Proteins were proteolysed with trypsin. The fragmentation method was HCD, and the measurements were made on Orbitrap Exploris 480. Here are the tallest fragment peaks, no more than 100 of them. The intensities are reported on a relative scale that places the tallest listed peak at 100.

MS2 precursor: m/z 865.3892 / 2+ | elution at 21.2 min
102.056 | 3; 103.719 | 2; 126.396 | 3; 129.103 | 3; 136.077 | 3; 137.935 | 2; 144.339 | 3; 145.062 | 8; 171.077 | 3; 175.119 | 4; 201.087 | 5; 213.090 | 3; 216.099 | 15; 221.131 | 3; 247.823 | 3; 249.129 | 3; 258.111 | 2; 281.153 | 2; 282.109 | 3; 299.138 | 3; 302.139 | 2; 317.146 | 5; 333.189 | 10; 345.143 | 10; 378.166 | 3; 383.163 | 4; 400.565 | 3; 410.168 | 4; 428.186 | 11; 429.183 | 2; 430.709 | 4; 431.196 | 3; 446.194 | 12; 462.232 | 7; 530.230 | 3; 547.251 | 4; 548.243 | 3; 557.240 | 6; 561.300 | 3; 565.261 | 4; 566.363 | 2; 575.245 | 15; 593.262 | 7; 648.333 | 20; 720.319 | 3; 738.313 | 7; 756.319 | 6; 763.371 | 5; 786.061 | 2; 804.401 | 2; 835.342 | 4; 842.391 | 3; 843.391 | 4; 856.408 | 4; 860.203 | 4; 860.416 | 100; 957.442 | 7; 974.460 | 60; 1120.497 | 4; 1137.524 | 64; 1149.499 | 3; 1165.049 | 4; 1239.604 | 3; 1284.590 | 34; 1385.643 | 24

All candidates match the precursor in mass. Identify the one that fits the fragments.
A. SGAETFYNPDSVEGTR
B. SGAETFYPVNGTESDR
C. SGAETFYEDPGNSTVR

Selected: A, SGAETFYNPDSVEGTR. The b and y ion matches total 18 for A, 11 for B and 11 for C.

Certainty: 0.99
Peak labels: 102.056 (Imm-E), 136.077 (Imm-Y), 145.062 (b2), 175.119 (y1), 201.087 (internal AE), 216.099 (b3), 258.111 (internal GAE), 317.146 (a4), 333.189 (y3), 345.143 (b4), 378.166 (internal ETF), 428.186 (b5-H2O), 430.709 (y8++), 446.194 (b5), 462.232 (y4), 561.300 (y5), 565.261 (a6), 575.245 (b6-H2O), 593.262 (b6), 648.333 (y6), 738.313 (b7-H2O), 756.319 (b7), 763.371 (y7), 843.391 (y8-NH3), 860.416 (y8), 957.442 (y9-NH3), 974.460 (y9), 1120.497 (y10-NH3), 1137.524 (y10), 1284.590 (y11), 1385.643 (y12)